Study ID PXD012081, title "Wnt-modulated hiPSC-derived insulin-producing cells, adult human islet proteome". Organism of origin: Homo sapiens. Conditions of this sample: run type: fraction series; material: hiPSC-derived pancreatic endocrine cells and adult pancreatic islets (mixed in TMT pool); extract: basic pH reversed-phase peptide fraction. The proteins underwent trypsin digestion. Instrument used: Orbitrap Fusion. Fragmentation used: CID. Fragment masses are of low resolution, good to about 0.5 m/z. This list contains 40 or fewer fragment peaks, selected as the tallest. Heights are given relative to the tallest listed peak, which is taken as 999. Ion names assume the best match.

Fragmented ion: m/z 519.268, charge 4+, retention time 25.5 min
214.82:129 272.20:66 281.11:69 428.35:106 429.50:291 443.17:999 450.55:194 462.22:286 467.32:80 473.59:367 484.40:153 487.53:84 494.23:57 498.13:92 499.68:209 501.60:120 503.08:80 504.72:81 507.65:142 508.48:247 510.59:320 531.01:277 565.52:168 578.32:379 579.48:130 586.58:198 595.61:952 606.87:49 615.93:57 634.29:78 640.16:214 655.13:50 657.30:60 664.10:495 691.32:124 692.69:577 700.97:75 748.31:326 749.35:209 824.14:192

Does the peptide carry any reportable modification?
Yes, the peptide bears a TMT 6/10/11-plex tag on the N-terminus.

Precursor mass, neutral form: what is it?
The calculation (m/z − 1.00728) × 4 returns 2073.043 Da.

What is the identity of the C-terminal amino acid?
Arginine, written R.

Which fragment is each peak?
- 428.35: y3
- 214.82: y3²⁺
- 473.59: y8²⁺
- 531.01: y9²⁺
- 595.61: y10²⁺
- 664.10: y11²⁺
- 692.69: y12²⁺
- 462.22: y12³⁺
- 499.68: y13³⁺
- 578.32: b3
- 691.32: b4
- 748.31: b5
- 507.65: b7²⁺
- 565.52: b8²⁺
- 615.93: b9²⁺
- 824.14: b13²⁺
- 634.29: b15³⁺
- 606.87: b9-H2O²⁺
- 657.30: b10-H2O²⁺
- 700.97: b11-H2O²⁺
- 443.17: b6²⁺ or y11³⁺
- 579.48: b3 iso1

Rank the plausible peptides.
[TMT6plex]-YGQLGHEDTTSLDRPR
Est. probability: 0.99
Runners-up: none in contention

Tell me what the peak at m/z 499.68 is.
m/z: 499.68 | Ion: y13³⁺ | Description: the last 13 residues (LGHEDTTSLDRPR), charge 3+

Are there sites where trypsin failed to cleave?
Missed cleavages: none.

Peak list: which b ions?
b3, b4, b5, b7, b8, b9, b13 and b15.

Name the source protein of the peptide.
RCC1 domain-containing protein 1 (RCCD1, A6NED2), residues 329 to 344.